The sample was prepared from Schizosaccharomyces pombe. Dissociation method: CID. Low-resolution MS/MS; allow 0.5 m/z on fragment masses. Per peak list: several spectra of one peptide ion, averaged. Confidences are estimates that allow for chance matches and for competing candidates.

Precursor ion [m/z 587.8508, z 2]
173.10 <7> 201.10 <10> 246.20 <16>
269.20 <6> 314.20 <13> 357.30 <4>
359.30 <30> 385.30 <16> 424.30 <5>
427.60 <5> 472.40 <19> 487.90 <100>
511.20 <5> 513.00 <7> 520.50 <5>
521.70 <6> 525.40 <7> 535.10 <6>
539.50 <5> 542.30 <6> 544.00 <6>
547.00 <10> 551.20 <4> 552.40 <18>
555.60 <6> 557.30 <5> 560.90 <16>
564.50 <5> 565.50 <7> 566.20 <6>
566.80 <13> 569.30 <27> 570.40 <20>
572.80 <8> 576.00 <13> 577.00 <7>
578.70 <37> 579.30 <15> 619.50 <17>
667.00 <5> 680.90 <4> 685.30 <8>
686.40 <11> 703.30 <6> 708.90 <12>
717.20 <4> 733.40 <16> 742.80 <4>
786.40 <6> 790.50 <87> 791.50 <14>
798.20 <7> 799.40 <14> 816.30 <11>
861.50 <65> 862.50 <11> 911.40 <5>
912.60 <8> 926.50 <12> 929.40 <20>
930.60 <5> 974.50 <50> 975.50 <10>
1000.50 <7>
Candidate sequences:
1. SILAGNFILAR	99%
Modifications: none
Formula: C54H91N15O14
Explained intensity: 62%
From protein: Decaprenyl-diphosphate synthase subunit 1 (dps1, O43091)
Protein positions: 161-171
Protein's organism: Schizosaccharomyces pombe
Stretches of unproven order: S1-I2
Fragment annotation: 246.20 = y2 | 359.30 = y3 | 472.40 = y4 | 619.50 = y5 | 733.40 = y6 | 790.50 = y7 | 861.50 = y8 | 974.50 = y9 | 487.90 = y9^2+ | 201.10 = b2 | 314.20 = b3 | 385.30 = b4 | 703.30 = b7 | 1000.50 = b10 | 424.30 = b5-18 | 686.40 = b7-17 | 799.40 = b8-17 | 912.60 = b9-17 | 173.10 = a2 | 357.30 = a4 | 578.70 = prec-18^2+ | 791.50 = y7 iso1 | 862.50 = y8 iso1 | 975.50 = y9 iso1